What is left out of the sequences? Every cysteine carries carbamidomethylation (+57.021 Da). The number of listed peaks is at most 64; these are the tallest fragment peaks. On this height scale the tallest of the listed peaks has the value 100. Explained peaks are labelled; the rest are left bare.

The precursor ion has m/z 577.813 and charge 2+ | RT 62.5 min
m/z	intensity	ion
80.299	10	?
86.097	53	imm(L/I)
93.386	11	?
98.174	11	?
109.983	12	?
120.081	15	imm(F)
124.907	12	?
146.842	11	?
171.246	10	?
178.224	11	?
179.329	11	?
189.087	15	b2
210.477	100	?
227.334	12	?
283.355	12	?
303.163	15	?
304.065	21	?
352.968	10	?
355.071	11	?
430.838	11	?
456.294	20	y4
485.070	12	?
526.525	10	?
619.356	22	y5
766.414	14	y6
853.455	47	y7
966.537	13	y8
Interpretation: STLSFYLAPR [confident, 99%]
Formula: C54H83N13O15; Matched intensity: 39%; Bond coverage: 5 of 9; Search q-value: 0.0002; Source protein: DNA sliding clamp PCNA (PCNA2, A0A125YZR9); Protein's organism: Toxoplasma gondii; Order taken from the database: S1-T2, L7-R10

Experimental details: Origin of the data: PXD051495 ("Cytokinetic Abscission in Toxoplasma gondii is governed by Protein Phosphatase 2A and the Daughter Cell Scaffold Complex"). Sample organism: Toxoplasma gondii. enzyme=trypsin. Acquired on Q Exactive HF.